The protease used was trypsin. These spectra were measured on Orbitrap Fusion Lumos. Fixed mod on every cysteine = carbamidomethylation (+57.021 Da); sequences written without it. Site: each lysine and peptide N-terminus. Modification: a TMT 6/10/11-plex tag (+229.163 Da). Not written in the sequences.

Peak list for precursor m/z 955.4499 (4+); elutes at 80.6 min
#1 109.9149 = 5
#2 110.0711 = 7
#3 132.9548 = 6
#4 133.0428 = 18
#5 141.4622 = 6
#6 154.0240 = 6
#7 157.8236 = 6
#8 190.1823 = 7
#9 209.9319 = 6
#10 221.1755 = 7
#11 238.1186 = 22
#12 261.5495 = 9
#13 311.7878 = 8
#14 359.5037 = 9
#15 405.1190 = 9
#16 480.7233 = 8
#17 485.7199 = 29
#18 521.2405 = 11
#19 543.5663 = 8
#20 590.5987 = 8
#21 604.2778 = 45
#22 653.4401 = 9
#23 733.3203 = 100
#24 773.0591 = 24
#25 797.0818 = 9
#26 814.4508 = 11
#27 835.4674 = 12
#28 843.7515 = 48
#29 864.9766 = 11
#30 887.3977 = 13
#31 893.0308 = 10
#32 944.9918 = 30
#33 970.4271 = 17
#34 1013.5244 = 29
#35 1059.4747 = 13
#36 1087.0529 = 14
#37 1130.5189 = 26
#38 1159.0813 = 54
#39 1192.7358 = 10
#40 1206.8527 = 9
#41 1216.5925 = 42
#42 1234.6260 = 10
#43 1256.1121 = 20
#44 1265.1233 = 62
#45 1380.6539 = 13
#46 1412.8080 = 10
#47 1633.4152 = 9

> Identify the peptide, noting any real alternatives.
DGSDEPGTAACPN(+0.98)GSFHCTNTGYKPLYISSR
Reliability: 98%

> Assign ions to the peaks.
imm(H)	110.0711
imm(C(cam))	133.0428
b4	604.2778
b5	733.3203
y18^3	773.0591
y12^2	814.4508
y7	835.4674
y20^3	843.7515
y13^2	864.9766
b7	887.3977
y14^2	944.9918
b8-H2O	970.4271
y15^2	1013.5244
b9	1059.4747
y16^2	1087.0529
b10	1130.5189
y18^2	1159.0813
y8	1192.7358
y19^2	1216.5925
y20-H2O^2	1256.1121
y20^2	1265.1233
y22^2	1380.6539
y10	1412.8080

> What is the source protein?
Glucosidase 2 subunit beta (PRKCSH, A0ABI7ZR54), residues 59 to 89.

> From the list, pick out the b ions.
b4, b5, b7, b9 and b10.

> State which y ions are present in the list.
y7, y8, y10, y12, y13, y14, y15, y16, y18, y19, y20 and y22.

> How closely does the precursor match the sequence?
The calculated m/z comes out at 955.4502, for an error of -0.3 ppm.